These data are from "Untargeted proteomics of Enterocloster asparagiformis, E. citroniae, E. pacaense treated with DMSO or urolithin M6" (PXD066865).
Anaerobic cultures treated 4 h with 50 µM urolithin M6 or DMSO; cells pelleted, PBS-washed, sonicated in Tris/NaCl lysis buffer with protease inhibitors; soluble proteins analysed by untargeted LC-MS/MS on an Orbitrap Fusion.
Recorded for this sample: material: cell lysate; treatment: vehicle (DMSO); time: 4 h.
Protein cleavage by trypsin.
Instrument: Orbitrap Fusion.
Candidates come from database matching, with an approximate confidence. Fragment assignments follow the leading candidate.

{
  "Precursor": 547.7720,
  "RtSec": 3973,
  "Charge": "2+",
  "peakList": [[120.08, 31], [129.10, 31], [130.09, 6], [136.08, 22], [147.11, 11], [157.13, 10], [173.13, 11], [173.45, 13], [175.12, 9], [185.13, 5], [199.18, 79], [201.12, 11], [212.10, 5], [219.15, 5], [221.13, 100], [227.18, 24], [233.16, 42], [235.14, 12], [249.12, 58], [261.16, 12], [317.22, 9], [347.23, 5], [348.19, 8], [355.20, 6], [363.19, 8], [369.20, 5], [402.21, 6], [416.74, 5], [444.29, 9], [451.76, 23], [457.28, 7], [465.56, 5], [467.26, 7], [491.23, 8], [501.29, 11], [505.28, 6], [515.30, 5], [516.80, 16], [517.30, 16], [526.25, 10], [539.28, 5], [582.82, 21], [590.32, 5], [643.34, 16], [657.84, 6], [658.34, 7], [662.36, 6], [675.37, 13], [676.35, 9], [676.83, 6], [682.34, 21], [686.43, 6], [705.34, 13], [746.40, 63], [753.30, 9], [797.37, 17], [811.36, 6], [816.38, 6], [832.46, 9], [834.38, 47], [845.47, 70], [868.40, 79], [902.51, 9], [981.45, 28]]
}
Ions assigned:
m/z 147.11: y1
m/z 347.23: y3
m/z 705.34: y6
m/z 834.38: y7
m/z 981.45: y8
m/z 491.23: y8^2
m/z 261.16: b2
m/z 129.10: y1-H2O
m/z 130.09: y1-NH3
m/z 816.38: y7-H2O
m/z 233.16: a2
m/z 120.08: immonium F
Suggested sequence: IFEDQDLSK (99%)
Formula: C48H75N11O18
Theoretical neutral mass: 1093.5292 Da
Error: +0.3 ppm
Explained intensity: 21%
Bonds covered: 5 of 8
Protein match: PylC N-terminal domain-containing protein (ABID13_002332, A0ABV2FXE2)
Protein's organism: Enterocloster citroniae
Observed mass: 1093.529 Da
Order taken from the database: D4-D6, L7-S8
Probable co-eluting peptide: TFVAQTEGLK (2+), giving b2 249.12, y3 317.22, b3 348.19, y6 675.37, y7 746.40, y8 845.47